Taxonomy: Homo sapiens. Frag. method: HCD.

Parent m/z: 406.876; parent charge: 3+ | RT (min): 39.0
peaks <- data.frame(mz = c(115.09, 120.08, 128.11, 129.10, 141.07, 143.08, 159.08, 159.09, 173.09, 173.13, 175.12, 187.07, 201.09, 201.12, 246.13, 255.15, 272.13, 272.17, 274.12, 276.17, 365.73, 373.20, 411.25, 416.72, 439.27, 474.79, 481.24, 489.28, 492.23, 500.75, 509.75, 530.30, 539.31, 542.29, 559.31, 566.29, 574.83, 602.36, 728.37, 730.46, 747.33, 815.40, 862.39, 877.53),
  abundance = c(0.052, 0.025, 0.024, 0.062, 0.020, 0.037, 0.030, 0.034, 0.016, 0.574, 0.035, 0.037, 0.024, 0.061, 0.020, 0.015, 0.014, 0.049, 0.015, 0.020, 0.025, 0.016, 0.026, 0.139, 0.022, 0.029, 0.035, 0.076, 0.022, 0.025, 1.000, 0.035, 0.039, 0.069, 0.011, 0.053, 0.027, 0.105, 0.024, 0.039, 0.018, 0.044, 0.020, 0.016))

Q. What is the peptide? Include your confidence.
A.
1) SLGESWMRPR (firm, 99%)

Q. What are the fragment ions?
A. 175.12 y1; 272.17 y2; 559.31 y4; 373.20 y5²⁺; 416.72 y6²⁺; 481.24 y7²⁺; 509.75 y8²⁺; 566.29 y9²⁺; 201.12 b2; 255.15 y2-NH3; 411.25 y3-NH3; 542.29 y4-NH3; 728.37 y5-NH3; 815.40 y6-NH3; 500.75 y8-H2O²⁺; 173.13 a2; 159.08 internal GE-CO; 187.07 internal GE; 246.13 internal SW-CO; 274.12 internal SW; 159.09 imm(W)

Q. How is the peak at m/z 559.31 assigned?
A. Identity of m/z 559.31: y4 - the last 4 residues (MRPR), charge 1+.

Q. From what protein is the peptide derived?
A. Epidermal growth factor receptor kinase substrate 8-like protein 2 (EPS8L2, Q9H6S3), residues 394 to 403.

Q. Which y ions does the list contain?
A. y1, y2, y4, y5, y6, y7, y8 and y9.